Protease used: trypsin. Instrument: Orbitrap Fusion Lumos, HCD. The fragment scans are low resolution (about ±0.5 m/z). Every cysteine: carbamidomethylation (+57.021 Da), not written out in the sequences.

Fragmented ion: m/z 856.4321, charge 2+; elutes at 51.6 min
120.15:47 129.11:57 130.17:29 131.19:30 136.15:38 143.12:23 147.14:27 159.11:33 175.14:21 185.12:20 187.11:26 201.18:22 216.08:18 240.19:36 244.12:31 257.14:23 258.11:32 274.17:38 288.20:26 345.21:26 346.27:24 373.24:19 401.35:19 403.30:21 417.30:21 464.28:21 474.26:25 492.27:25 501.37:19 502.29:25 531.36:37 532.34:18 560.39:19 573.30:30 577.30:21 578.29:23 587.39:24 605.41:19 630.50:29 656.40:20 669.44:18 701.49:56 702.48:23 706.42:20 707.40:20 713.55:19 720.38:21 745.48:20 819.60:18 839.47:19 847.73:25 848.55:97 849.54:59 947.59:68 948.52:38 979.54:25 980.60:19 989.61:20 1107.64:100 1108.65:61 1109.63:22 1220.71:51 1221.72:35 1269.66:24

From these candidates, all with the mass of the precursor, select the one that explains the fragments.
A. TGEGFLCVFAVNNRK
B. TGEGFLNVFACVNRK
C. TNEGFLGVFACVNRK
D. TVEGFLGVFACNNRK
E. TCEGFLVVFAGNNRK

Choice A (TGEGFLCVFAVNNRK). b and y ions with a match: 15 for A, 9 for B, 4 for C, 4 for D and 5 for E.

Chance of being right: 99%
Identified fragments: 120.15 imm. F | 129.11 y1-H2O | 131.19 a2 | 147.14 y1 | 159.11 b2 | 288.20 b3 | 345.21 b4 | 417.30 y3 | 464.28 a5 | 474.26 b5-H2O | 492.27 b5 | 531.36 y4 | 577.30 a6 | 587.39 b6-H2O | 605.41 b6 | 630.50 y5 | 701.49 y6 | 702.48 y6 M+1 | 847.73 p-H2O++ | 848.55 y7 | 849.54 y7 M+1 | 947.59 y8 | 948.52 y8 M+1 | 1107.64 y9 | 1108.65 y9 M+1 | 1220.71 y10 | 1221.72 y10 M+1